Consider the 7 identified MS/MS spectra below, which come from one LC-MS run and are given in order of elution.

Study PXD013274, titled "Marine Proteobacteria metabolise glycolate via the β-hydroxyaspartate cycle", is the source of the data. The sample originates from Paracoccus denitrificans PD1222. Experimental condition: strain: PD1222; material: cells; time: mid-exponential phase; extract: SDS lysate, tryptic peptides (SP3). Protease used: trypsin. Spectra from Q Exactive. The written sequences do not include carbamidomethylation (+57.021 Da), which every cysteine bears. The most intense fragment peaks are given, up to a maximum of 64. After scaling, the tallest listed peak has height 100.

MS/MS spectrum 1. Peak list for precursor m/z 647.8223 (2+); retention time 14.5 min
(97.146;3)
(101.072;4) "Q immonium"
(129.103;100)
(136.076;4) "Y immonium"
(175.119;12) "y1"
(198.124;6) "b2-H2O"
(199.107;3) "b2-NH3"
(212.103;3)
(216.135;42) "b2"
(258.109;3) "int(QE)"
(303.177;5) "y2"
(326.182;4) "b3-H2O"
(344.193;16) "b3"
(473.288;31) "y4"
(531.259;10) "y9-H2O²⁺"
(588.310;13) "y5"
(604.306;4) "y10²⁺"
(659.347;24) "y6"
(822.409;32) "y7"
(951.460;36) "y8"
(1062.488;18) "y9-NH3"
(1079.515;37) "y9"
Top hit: SKQEYADGIQR
Estimated confidence: high, 99%
Chemical formula: C54H87N17O20
Precursor mass error: -1.0 ppm
Intensity explained: 74%
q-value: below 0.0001
Neutral mass: 1293.630 Da

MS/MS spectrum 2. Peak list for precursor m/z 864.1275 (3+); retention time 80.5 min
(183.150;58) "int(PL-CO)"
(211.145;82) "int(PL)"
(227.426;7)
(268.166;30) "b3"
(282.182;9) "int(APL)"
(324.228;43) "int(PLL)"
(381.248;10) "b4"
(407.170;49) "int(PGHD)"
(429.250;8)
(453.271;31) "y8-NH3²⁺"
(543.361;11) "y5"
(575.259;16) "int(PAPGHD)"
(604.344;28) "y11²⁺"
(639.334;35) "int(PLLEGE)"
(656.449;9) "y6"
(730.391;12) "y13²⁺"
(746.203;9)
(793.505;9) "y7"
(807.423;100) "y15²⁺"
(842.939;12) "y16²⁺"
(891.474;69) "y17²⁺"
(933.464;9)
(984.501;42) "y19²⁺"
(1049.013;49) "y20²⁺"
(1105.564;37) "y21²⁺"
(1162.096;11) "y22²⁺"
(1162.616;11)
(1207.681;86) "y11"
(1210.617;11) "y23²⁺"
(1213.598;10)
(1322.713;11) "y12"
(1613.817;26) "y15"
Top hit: VAPLLEGEPAPGHDPSTEHLAALIR
Estimated confidence: high, 99%
Chemical formula: C115H184N32O36
Precursor mass error: +2.1 ppm
Intensity explained: 94%
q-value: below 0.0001
Neutral mass: 2589.361 Da

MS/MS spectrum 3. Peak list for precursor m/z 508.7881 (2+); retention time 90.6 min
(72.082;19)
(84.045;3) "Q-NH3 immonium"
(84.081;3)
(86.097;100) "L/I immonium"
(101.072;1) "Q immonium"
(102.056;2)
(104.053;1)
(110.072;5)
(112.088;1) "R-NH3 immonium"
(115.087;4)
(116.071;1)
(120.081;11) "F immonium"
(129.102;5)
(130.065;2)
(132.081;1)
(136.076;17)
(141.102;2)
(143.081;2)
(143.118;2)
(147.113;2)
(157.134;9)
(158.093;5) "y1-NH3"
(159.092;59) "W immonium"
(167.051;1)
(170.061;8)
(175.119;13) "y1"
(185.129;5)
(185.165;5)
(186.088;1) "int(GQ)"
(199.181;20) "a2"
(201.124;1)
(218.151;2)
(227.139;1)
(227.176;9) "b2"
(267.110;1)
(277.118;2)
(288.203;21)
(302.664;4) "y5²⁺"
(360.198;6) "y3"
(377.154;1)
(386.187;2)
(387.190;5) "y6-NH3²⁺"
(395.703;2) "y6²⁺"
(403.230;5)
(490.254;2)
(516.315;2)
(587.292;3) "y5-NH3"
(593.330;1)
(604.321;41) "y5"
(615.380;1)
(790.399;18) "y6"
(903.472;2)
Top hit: ILWPFGQR
Estimated confidence: fairly high, 95%
Chemical formula: C50H73N13O10
Precursor mass error: +1.3 ppm
Intensity explained: 68%
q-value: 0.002
Neutral mass: 1015.562 Da

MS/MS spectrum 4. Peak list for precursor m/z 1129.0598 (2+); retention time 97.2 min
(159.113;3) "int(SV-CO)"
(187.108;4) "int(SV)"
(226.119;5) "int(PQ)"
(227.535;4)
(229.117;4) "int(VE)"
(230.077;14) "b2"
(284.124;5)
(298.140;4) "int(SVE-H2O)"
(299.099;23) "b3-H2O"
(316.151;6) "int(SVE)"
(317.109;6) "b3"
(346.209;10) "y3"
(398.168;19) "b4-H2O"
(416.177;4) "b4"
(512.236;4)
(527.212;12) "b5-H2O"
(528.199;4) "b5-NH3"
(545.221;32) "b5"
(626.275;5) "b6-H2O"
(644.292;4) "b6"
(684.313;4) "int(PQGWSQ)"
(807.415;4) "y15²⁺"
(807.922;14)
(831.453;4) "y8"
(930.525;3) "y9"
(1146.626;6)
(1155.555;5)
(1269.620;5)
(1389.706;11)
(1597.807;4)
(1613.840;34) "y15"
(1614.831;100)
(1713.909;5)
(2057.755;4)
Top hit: NDSVEVPQGWSQVASDVIAQK
Estimated confidence: fairly high, 90%
Chemical formula: C97H153N27O35
Precursor mass error: +1.2 ppm
Intensity explained: 56%
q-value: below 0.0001
Neutral mass: 2256.105 Da

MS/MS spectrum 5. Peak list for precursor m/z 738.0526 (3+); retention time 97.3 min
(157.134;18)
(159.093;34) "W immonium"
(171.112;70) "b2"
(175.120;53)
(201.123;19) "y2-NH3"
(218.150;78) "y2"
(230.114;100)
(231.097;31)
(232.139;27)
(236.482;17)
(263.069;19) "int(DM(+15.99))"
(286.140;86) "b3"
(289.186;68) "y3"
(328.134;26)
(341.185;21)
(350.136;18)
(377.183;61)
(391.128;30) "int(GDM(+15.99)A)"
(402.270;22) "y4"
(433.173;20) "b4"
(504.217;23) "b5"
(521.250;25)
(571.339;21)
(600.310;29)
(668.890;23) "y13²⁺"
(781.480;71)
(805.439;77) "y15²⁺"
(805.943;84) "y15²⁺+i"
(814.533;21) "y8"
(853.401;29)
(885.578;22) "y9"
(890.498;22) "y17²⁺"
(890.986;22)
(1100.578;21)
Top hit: LGDM(+15.99)AVSWAQDHALTVVLAAK
Estimated confidence: high, 99%
Chemical formula: C98H158N26O30S
Precursor mass error: +0.1 ppm
Intensity explained: 55%
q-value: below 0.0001
Neutral mass: 2211.136 Da

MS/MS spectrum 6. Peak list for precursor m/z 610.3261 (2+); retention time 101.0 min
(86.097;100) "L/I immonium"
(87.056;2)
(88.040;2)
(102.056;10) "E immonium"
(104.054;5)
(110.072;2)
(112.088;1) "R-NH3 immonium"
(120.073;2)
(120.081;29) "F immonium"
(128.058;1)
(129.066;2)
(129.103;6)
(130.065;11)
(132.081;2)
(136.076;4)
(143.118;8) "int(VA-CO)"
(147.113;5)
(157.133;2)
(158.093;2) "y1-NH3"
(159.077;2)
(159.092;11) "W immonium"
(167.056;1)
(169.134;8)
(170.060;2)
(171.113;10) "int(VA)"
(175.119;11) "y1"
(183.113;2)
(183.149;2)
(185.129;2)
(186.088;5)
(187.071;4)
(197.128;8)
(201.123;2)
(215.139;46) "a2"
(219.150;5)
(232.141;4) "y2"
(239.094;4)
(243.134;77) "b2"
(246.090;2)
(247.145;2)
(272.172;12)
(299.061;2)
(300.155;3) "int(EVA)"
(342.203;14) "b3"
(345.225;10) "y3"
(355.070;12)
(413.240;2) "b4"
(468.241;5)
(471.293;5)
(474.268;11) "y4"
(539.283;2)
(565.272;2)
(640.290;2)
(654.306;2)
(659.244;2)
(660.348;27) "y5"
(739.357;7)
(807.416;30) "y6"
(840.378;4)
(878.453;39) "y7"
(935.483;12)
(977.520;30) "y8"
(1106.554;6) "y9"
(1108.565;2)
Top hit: LEVAFWELGR
Estimated confidence: high, 99%
Chemical formula: C58H86N14O15
Precursor mass error: -1.7 ppm
Intensity explained: 74%
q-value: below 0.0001
Neutral mass: 1218.638 Da

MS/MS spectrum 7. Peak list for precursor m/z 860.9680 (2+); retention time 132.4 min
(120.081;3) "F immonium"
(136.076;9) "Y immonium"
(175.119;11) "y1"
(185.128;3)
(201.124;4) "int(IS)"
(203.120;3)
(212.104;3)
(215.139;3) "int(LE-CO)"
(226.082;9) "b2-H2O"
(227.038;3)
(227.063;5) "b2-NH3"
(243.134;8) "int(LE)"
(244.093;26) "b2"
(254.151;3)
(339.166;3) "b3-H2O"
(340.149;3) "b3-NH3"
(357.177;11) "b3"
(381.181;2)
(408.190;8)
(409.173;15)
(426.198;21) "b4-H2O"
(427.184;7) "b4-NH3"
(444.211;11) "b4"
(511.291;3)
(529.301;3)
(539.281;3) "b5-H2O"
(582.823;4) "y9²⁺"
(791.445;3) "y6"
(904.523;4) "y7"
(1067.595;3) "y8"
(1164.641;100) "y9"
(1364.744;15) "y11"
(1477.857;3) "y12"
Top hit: QDISLPYLEQLFVR
Estimated confidence: high, 99%
Chemical formula: C80H125N19O23
Precursor mass error: +1.1 ppm
Intensity explained: 85%
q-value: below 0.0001
Neutral mass: 1719.921 Da